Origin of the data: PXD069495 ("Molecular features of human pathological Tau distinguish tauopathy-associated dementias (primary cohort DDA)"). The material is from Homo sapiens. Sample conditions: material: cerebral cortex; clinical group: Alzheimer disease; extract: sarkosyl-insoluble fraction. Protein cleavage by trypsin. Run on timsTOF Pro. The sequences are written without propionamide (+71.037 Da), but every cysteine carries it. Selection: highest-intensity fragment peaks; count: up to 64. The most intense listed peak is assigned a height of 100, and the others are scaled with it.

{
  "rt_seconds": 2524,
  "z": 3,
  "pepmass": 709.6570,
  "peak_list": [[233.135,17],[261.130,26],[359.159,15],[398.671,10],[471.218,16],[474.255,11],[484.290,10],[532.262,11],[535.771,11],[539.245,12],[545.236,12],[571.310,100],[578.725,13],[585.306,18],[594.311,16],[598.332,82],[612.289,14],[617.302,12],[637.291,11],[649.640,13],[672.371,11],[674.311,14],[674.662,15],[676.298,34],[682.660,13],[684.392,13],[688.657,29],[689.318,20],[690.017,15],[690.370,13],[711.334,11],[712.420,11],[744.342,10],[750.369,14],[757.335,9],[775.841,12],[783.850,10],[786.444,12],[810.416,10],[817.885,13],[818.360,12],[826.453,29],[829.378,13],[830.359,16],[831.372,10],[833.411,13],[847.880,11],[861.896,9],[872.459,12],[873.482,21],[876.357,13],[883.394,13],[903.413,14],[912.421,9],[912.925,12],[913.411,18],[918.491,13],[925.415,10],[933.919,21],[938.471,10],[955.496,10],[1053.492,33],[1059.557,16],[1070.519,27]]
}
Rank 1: M(+15.99)LTAQDMSYDEARN(+0.98)LHSK
Assignment confidence: tentative
Other possibilities: M(+15.99)LTAQDMSYDEAR(+0.98)NLHSK (tentative)
Positional isomers that this scan does not fully resolve.
Protein match: Spectrin beta chain, non-erythrocytic 1 (SPTBN1, Q01082); Neutral mass: 2125.949 Da
Fragment matches (top candidate): 676.30 is b6, 1053.49 is y9-NH3, 826.45 is y7, 1070.52 is y9, 261.13 is b2, 933.92 is y16 2+, 233.14 is a2, 876.36 is b8-H2O, 883.39 is y15 2+, 617.30 is y10 2+, 535.77 is y9 2+, 847.88 is y14 2+, 955.50 is y8, 925.42 is y16-NH3 2+, 484.29 is y4, 938.47 is y8-NH3, 783.85 is y13 2+